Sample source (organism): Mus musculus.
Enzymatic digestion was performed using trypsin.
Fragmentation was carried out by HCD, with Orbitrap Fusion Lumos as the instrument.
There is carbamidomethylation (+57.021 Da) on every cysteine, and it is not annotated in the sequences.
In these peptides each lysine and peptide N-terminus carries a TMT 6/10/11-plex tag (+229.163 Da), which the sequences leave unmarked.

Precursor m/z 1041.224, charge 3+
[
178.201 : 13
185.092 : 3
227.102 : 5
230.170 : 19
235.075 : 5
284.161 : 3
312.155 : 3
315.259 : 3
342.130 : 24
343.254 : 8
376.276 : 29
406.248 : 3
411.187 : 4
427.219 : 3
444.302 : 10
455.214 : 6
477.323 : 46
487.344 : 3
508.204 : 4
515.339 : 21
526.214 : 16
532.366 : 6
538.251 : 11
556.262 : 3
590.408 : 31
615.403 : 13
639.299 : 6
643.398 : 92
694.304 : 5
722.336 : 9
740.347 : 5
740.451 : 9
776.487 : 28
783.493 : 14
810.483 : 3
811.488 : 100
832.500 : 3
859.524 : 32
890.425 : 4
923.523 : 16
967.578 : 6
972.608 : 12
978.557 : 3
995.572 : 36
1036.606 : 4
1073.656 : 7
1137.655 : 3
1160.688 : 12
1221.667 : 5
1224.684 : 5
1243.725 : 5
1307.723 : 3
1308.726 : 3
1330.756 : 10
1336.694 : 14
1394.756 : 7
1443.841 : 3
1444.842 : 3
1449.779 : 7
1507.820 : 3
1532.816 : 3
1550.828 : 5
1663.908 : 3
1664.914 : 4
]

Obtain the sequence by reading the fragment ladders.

Since the precursor at m/z 1041.224 has charge 3+, its neutral mass is 3120.650 Da.

y ladder, starting at 19.018 for water plus a proton, read from the C-terminus:
y1 376.276: +357.258 = K(+229.16)
y2 477.323: +101.047 = T
y3 590.408: +113.085 = L/I
y4 776.487: +186.079 = W
y5 923.523: +147.036 = M(+15.99)
y6 1036.606: +113.083 = L/I
y7 1137.655: +101.049 = T
y8 1224.684: +87.029 = S
Last y ion to MH+: 1896.97 = a gap that this step does not resolve

b fragments, read from the N-terminus, starting with one proton (1.007):
b1 343.254: +342.247 = L/I with the terminal +229.16
b2 444.302: +101.048 = T
b3 515.339: +71.037 = A
b4 643.398: +128.059 = Q
b5 740.451: +97.053 = P
b6 811.488: +71.037 = A
b8 995.572: +184.084 = a gap that may be P + S (this step gives no order)
b10 1221.667: +226.095 = a gap that may be E + P (this step gives no order)
b11 1336.694: +115.027 = D
b12 1449.779: +113.085 = L/I
b13 1550.828: +101.049 = T
b14 1663.908: +113.080 = L/I

Across the two ladders, b 1663.908 to the complement of y 1224.684: 234.07 = a gap that may be M(+15.99) + S (this step gives no order)

Result: LTAQPA[184.084][226.095]DLTL[234.07]STLM(+15.99)WLTK, incomplete where a mass is shown. L stands for leucine or isoleucine, which have the same mass.

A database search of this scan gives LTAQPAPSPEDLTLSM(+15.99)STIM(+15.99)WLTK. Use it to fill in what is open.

PS accounts for the 184.084 gap (calc. 184.085).
PE accounts for the 226.095 gap (calc. 226.095).
SM(+15.99) accounts for the 234.07 gap (calc. 234.067).
Whole peptide: calculated 3120.649 Da, measured 3120.650.

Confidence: 99%
Peaks accounted for: 376.276 [y1] | 477.323 [y2] | 590.408 [y3] | 776.487 [y4] | 923.523 [y5] | 1036.606 [y6] | 1137.655 [y7] | 1224.684 [y8] | 343.254 [b1] | 444.302 [b2] | 515.339 [b3] | 643.398 [b4] | 740.451 [b5] | 811.488 [b6] | 995.572 [b8] | 1221.667 [b10] | 1336.694 [b11] | 1449.779 [b12] | 1550.828 [b13] | 1663.908 [b14] | 859.524 [y5-CH4SO] | 972.608 [y6-CH4SO] | 1073.656 [y7-CH4SO] | 1160.688 [y8-CH4SO] | 1307.723 [y9-CH4SO] | 1394.756 [y10-CH4SO] | 1532.816 [b13-H2O] | 315.259 [a1] | 487.344 [a3] | 615.403 [a4] | 783.493 [a6] | 967.578 [a8] | 185.092 [PS internal] | 227.102 [PE internal] | 235.075 [SM(+15.99) internal] | 342.130 [PED internal] | 411.187 [PSPE internal] | 455.214 [PEDL internal] | 526.214 [PSPED internal] | 556.262 [PEDLT internal] | 639.299 [PSPEDL internal] | 230.170 [intact tag] | 1308.726 [y9-CH4SO M+1] | 1664.914 [b14 M+1]